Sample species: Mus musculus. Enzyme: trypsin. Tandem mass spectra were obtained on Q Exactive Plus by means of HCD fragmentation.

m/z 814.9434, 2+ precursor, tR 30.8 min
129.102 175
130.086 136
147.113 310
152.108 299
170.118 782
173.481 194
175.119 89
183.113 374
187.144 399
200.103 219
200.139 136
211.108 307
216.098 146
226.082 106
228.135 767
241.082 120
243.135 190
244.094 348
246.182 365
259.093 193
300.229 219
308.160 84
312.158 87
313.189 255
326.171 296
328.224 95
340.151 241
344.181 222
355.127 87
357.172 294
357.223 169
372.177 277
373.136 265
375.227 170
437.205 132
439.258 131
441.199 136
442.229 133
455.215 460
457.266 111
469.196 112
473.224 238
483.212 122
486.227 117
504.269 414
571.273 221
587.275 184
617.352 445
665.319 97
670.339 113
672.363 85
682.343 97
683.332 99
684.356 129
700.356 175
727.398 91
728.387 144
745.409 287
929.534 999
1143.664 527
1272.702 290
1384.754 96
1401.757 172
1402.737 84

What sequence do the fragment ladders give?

Precursor m/z 814.9434, charge 2+, neutral mass 1627.872 Da.

y ions, from the C-terminus, starting at water plus a proton (19.018):
y1 147.113: +128.095 = K
y2 246.182: +99.069 = V
y3 375.227: +129.045 = E
y4 504.269: +129.042 = E
y5 617.352: +113.083 = L/I
y6 745.409: +128.057 = Q
y8 929.534: +184.125 = perhaps A + L/I (order unknown)
y? 1143.664: +214.130 = perhaps L/I + T (order unknown)
y? 1272.702: +129.038 = E
y? 1401.757: +129.055 = E
From the last y ion to the whole peptide (MH+): 227.12 = perhaps A + R, or L/I + N, or Q + V (order unknown)

In the b series, reading runs from the N-terminus and begins at a proton (1.007):
b2 228.135: +227.128 = perhaps A + R, or L/I + N, or Q + V (order unknown)
b3 357.172: +129.037 = E
b4 486.227: +129.055 = E
b? 700.356: +214.129 = perhaps L/I + T (order unknown)

That gives [227.128 Da]EE[214.129 Da][184.125 Da]QLEEVK; these steps do not settle the rest. Leu and Ile weigh the same, so both are written L.

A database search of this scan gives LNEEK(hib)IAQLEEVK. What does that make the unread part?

227.128: LN, 227.127 by calculation
214.129: K(hib), 214.132 by calculation
184.125: IA, 184.121 by calculation
The whole peptide comes to 1627.867 Da, against 1627.872 measured.

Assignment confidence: 0.90
Peaks accounted for: y1 +K at 147.113, y2 +V at 246.182, y3 +E at 375.227, y4 +E at 504.269, y5 +L at 617.352, y6 +Q at 745.409, y8 +IA at 929.534, y9 +K(hib) at 1143.664, y10 +E at 1272.702, y11 +E at 1401.757, b2 +LN at 228.135, b3 +E at 357.172, b4 +E at 486.227, b5 +K(hib) at 700.356, y1-H2O at 129.102, y1-NH3 at 130.086, y6-H2O at 727.398, y6-NH3 at 728.387, b2-NH3 at 211.108, b3-NH3 at 340.151, b4-NH3 at 469.196, b5-H2O at 682.343, b5-NH3 at 683.332, a2 at 200.139, a5 at 672.363, int(AQ) at 200.103, int(NE-CO) at 216.098, int(NE-H2O) at 226.082, int(EE-H2O) at 241.082, int(LE) at 243.135, int(NE) at 244.094, int(EE) at 259.093, int(K(hib)I-CO) at 300.229, int(IAQ) at 313.189, int(EK(hib)-H2O) at 326.171, int(K(hib)I) at 328.224, int(EK(hib)) at 344.181, int(NEE-H2O) at 355.127, int(LEE) at 372.177, int(NEE) at 373.136, int(EK(hib)I-H2O) at 439.258, int(AQLE) at 442.229, int(EEK(hib)-H2O) at 455.215, int(EK(hib)I) at 457.266, int(EEK(hib)) at 473.224